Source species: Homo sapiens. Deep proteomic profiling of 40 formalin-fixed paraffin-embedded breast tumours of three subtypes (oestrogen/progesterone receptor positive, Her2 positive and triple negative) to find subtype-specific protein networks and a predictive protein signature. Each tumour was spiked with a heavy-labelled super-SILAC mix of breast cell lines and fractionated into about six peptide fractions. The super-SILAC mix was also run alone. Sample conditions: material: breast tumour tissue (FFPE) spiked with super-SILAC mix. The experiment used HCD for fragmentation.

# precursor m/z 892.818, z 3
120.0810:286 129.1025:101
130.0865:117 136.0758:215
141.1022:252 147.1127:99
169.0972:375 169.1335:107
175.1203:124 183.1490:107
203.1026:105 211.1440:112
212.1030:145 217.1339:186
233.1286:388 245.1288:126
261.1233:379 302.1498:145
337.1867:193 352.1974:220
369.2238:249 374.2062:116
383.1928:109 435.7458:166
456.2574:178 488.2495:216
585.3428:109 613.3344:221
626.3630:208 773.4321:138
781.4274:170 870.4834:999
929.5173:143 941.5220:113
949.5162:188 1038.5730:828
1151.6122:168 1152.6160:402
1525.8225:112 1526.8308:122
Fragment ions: 870.4834 -> y8 | 1038.5730 -> y10 | 1152.6160 -> y11 | 233.1286 -> internal PY-CO | 261.1233 -> internal PY | 169.0972 -> internal PA | 120.0810 -> imm(F) | 141.1022 -> internal PA-CO | 369.2238 -> y3 | 613.3344 -> internal PTGPFL | 352.1974 -> y3-NH3 | 488.2495 -> internal PYLN | 136.0758 -> imm(Y) | 626.3630 -> y6 | 337.1867 -> internal PAPA | 217.1339 -> internal PF-CO | 456.2574 -> y4 | 1151.6122 -> b12 | 435.7458 -> y8²⁺ | 212.1030 -> internal NP | 302.1498 -> internal GPF | 773.4321 -> y7 | 245.1288 -> internal PF | 175.1203 -> y1 | 1526.8308 -> y14 M+1 | 374.2062 -> internal LPY | 941.5220 -> y9 | 1525.8225 -> y14 | 211.1440 -> internal LP | 183.1490 -> internal LP-CO | 203.1026 -> b2
Leading candidate: TTPAPAPTGPFLPYLNPAPFGLSPPR (90%)
Matched intensity: 87% | Cleavages seen: 11 of 25 | Protein: Zinc finger protein 414 (ZNF414, Q96IQ9) | Protein positions: 243-268 | Residues whose order the peaks leave open: P3-L12, P13-L15, G21-L22